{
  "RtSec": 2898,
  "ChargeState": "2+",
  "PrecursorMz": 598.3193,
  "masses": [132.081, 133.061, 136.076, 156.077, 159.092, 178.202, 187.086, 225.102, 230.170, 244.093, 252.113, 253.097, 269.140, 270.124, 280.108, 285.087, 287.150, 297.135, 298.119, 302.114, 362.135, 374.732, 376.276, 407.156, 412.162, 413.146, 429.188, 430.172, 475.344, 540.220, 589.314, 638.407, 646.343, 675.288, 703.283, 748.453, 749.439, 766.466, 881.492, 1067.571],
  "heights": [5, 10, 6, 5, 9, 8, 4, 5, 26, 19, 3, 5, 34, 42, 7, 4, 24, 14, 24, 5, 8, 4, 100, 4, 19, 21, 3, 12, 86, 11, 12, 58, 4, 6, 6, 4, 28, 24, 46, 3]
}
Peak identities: 376.276 [y(1)], 475.344 [y(2)], 638.407 [y(3)], 881.492 [y(5)], 749.439 [y(4)-17], 230.170 [cleaved tag], 287.150 [a(2)], 298.119 [b(2)-17], 766.466 [y(4)], 413.146 [b(3)-17], 244.093 [internal DQ], 412.162 [b(3)-18], 297.135 [b(2)-18], 589.314 [parent-18^2], 430.172 [b(3)], 540.220 [b(4)-18], 159.092 [W immonium], 136.076 [Y immonium], 703.283 [b(5)-18], 302.114 [internal WD], 748.453 [y(4)-18], 407.156 [internal DQY], 1067.571 [y(6)]
Proposed peptides:
* QWDQYVK(+229.16) [99%]
Formula: C53[13C]4H83N12[15N]O15
Error: +0.4 ppm
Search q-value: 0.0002
Observed mass: 1194.624 Da
Order not shown by the fragments: none

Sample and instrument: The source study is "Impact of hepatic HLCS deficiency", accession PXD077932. Sample origin: Mus musculus. Recorded for this sample: run type: fraction series; material: liver; genotype: Hlcs floxed; time: 24 h fasted; tmt mix: eGFP-injected control and iCre-injected Hlcs liver knockout; fraction: 19. Enzyme: trypsin. Precursors were fragmented using HCD; instrument: Orbitrap Fusion Lumos.